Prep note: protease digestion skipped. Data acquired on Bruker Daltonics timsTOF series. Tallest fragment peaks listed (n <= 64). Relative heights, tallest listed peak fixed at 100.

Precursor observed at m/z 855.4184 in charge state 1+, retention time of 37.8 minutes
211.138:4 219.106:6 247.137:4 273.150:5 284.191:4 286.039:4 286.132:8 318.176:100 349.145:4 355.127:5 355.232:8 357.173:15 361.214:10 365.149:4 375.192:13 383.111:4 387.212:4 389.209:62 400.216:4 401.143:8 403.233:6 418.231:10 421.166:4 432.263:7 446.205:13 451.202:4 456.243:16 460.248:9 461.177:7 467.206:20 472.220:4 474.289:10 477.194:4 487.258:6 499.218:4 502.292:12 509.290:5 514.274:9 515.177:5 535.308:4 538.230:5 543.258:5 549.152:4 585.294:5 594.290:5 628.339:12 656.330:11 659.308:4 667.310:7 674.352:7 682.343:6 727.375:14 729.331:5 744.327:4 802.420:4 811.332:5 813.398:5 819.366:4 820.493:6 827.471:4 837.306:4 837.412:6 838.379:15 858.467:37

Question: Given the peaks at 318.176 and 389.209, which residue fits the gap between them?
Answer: That is a gap of 71.033, so it matches alanine (A) (residue mass 71.037).

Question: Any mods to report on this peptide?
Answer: Negative.

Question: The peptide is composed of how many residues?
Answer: Peptide length = 8 residues.

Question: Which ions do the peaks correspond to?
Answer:
mz,ion
219.106,b2
284.191,VAI internal
286.132,IGD internal
318.176,b3
357.173,AIGD internal
361.214,a4
389.209,b4
467.206,y4
502.292,b5
538.230,y5
656.330,b7-H2O
674.352,b7
837.412,parent-H2O
838.379,parent-NH3

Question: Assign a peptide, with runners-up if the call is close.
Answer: AFVAIGDY
Assignment confidence: very high, 99%

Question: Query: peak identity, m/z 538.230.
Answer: m/z 538.230, ion y5, the last 5 residues (AIGDY), charge 1+.

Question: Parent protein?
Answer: Small ribosomal subunit protein uS5 (RPS2, P15880), residues 126 to 133.

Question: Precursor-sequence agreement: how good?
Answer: The mass error is -7.4 ppm, as the calculated m/z is 855.4247.

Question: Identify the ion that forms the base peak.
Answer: The peak at m/z 318.176 is assigned to b3, which represents the first 3 residues (AFV), charge 1+.